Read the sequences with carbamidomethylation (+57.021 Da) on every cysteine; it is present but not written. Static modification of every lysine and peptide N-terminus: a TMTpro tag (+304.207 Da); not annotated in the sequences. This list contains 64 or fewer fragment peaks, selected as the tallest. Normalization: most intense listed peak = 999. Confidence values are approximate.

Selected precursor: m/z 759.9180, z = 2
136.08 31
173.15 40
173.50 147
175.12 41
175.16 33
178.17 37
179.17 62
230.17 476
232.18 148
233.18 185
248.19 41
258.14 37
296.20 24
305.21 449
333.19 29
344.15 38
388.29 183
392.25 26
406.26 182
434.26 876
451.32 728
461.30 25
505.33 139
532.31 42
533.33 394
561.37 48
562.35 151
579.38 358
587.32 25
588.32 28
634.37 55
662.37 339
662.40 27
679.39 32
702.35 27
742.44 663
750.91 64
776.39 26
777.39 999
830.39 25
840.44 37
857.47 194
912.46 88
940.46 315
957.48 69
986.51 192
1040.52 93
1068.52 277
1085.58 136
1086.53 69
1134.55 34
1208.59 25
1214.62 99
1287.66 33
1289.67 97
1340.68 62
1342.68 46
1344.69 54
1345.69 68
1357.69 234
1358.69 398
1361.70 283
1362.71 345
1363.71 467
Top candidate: EVEDYQK
Confidence: 0.99
Modified residues: only the fixed ones
Calculated monoisotopic mass: 1517.8223 Da
Precursor mass error: -0.5 ppm
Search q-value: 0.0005
Species: Rattus norvegicus
Measured neutral mass: 1517.821 Da
Order not fixed by the main ion series: none
Annotation:
136.08 31 imm Y
173.15 40 ?
173.50 147 ?
175.12 41 ?
175.16 33 ?
178.17 37 ?
179.17 62 ?
230.17 476 ?
232.18 148 ?
233.18 185 ?
248.19 41 ?
258.14 37 ?
296.20 24 ?
305.21 449 cleaved tag
333.19 29 ?
344.15 38 int VED
388.29 183 ?
392.25 26 ?
406.26 182 a1+
434.26 876 b1+
451.32 728 y1+
461.30 25 ?
505.33 139 a2+
532.31 42 ?
533.33 394 b2+
561.37 48 y2-H2O+
562.35 151 y2-NH3+
579.38 358 y2+
587.32 25 ?
588.32 28 ?
634.37 55 a3+
662.37 339 b3+
662.40 27 ?
679.39 32 ?
702.35 27 ?
742.44 663 y3+
750.91 64 precursor-H2O++
776.39 26 ?
777.39 999 b4+
830.39 25 ?
840.44 37 y4-NH3+
857.47 194 y4+
912.46 88 a5+
940.46 315 b5+
957.48 69 ?
986.51 192 y5+
1040.52 93 a6+
1068.52 277 b6+
1085.58 136 y6+
1086.53 69 ?
1134.55 34 ?
1208.59 25 ?
1214.62 99 ?
1287.66 33 ?
1289.67 97 ?
1340.68 62 ?
1342.68 46 ?
1344.69 54 ?
1345.69 68 ?
1357.69 234 ?
1358.69 398 ?
1361.70 283 ?
1362.71 345 ?
1363.71 467 ?

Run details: Sampled organism(s): Rattus norvegicus. Digestion of the proteins employed trypsin. Spectra were recorded on Orbitrap Fusion using HCD fragmentation.